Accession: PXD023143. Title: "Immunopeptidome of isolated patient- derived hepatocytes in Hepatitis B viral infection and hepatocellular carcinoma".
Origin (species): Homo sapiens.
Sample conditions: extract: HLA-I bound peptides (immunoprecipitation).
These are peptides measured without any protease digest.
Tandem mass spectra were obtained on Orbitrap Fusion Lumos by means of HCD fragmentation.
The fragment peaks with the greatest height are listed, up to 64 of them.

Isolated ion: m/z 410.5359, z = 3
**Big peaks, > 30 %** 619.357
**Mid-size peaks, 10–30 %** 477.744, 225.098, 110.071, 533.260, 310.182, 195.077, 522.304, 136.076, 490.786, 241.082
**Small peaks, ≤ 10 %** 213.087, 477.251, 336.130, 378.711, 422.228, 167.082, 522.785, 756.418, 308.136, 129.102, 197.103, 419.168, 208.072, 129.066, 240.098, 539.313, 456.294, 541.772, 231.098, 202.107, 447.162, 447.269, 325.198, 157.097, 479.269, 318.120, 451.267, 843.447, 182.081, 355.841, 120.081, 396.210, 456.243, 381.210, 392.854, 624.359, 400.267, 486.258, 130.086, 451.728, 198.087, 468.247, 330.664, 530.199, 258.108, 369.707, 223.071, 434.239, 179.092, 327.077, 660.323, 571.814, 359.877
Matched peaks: 110.071 (immonium H) | 136.076 (immonium Y) | 182.081 (y1) | 197.103 (internal-SH-CO) | 225.098 (internal-SH) | 231.098 (a2) | 240.098 (internal-EQ-H2O) | 241.082 (b2-H2O) | 258.108 (internal-EQ) | 310.182 (y5++) | 325.198 (internal-PAR) | 378.711 (y6++) | 422.228 (y7++) | 434.239 (y3-NH3) | 451.267 (y3) | 477.251 (y8-H2O++) | 477.744 (y8-NH3++) | 486.258 (y8++) | 522.304 (y4) | 541.772 (y9-H2O++) | 619.357 (y5) | 756.418 (y6) | 843.447 (y7)
Best hit: EEQSHPARLY
ID confidence: 99%
PTMs: none; Formula: C53H80N16O18; Bond coverage: 7 of 9; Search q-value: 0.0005; From protein: GATOR1 complex protein NPRL2 (NPRL2, Q8WTW4); Position in protein: 336-345; Species: Homo sapiens; Residues whose order the peaks leave open: R8-L9